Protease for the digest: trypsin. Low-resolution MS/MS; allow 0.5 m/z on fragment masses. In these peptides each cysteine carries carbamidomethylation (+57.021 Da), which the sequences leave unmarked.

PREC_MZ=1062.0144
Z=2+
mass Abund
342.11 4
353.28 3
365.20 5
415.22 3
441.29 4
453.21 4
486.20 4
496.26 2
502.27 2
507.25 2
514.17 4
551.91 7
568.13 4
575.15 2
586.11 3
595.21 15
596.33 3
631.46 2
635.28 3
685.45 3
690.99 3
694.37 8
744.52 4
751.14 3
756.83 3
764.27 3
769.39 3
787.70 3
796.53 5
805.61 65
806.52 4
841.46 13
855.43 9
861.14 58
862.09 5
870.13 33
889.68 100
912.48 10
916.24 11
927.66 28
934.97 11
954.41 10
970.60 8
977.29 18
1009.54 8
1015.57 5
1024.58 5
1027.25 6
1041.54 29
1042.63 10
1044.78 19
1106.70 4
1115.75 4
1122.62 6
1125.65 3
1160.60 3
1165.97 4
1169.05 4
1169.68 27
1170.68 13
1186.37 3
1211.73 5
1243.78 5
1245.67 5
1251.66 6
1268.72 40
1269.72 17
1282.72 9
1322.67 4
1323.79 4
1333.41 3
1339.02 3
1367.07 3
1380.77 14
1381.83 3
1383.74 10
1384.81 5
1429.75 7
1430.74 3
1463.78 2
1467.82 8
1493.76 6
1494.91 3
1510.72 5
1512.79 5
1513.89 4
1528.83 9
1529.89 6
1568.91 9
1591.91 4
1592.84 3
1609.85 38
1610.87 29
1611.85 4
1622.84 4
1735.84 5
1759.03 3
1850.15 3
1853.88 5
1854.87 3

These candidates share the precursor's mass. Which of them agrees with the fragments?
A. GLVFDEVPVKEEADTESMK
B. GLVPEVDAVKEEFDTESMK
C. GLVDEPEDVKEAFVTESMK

C

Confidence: 0.99
Identified fragments: 365.20 = y3 | 595.21 = y5 | 694.37 = y6 | 841.46 = y7 | 912.48 = y8 | 1041.54 = y9 | 1169.68 = y10 | 1268.72 = y11 | 1383.74 = y12 | 1512.79 = y13 | 1609.85 = y14 | 805.61 = y14^2 | 870.13 = y15^2 | 1853.88 = y16 | 927.66 = y16^2 | 977.29 = y17^2 | 514.17 = b5 | 855.43 = b8 | 954.41 = b9 | 1211.73 = b11 | 1282.72 = b12 | 1429.75 = b13 | 1528.83 = b14 | 1759.03 = b16 | 1251.66 = y11-NH3 | 1591.91 = y14-H2O | 861.14 = y15-H2O^2 | 496.26 = b5-H2O | 1510.72 = b14-H2O | 596.33 = y5+i | 1042.63 = y9+i | 1170.68 = y10+i | 1269.72 = y11+i | 1384.81 = y12+i | 1430.74 = b13+i | 1513.89 = y13+i | 1529.89 = b14+i | 1610.87 = y14+i | 1854.87 = y16+i